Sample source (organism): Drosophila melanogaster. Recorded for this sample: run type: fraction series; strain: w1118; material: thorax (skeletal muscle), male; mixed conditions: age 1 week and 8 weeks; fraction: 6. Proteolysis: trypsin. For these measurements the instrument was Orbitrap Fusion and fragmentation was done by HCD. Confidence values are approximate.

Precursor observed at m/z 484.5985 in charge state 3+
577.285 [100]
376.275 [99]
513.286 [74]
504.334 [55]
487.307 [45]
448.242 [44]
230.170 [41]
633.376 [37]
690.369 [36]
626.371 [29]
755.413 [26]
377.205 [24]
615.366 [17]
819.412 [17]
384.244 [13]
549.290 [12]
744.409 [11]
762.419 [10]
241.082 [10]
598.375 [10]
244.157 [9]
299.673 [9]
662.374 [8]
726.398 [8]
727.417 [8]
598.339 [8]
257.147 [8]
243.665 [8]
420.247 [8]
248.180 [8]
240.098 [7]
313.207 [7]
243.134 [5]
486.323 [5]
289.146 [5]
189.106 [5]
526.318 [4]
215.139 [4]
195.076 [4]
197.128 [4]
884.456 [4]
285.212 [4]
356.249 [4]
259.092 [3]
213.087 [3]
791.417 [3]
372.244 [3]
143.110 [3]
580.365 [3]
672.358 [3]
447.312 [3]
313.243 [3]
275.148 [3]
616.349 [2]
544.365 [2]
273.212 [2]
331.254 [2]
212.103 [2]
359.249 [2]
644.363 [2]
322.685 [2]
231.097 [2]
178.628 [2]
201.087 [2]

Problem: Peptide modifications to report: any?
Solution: Yes, modified as follows: a TMT 6/10/11-plex tag on the N-terminus, oxidation on M1 and a TMT 6/10/11-plex tag on K8.

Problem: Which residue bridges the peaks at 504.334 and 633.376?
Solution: The two peaks differ by 129.042; this matches glutamate (E), residue mass 129.043.

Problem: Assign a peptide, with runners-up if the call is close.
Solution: [TMT6plex]-M[Oxidation]AELEEQK[TMT6plex], 99%

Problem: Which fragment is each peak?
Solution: b3 (577.29) | y1 (376.28) | b3-CH4SO (513.29) | y2 (504.33) | y2-NH3 (487.31) | b2 (448.24) | whole tag (230.17) | y3 (633.38) | b4 (690.37) | b4-CH4SO (626.37) | b5-CH4SO (755.41) | b1 (377.21) | y3-H2O (615.37) | b5 (819.41) | b2-CH4SO (384.24) | a3 (549.29) | y4-H2O (744.41) | y4 (762.42) | EE-H2O internal (241.08) | y2-NH3++ (244.16) | a4 (662.37) | precursor++ (726.40) | a2 (420.25) | EL internal (243.13) | y2-H2O (486.32) | EL-CO internal (215.14) | b6-CH4SO (884.46) | EE internal (259.09) | a5 (791.42) | b4-H2O (672.36) | y3-NH3 (616.35) | y1-NH3 (359.25) | EE-CO internal (231.10) | AE internal (201.09)

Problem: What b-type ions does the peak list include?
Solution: b1, b2, b3, b4 and b5.

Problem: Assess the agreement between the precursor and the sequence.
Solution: Taking 484.5987 as the calculated m/z, the error equals -0.5 ppm.

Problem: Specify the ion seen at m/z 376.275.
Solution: m/z 376.275: y1, the last residue (K), charge 1+.

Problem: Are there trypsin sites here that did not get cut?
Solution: Missed cleavages: none.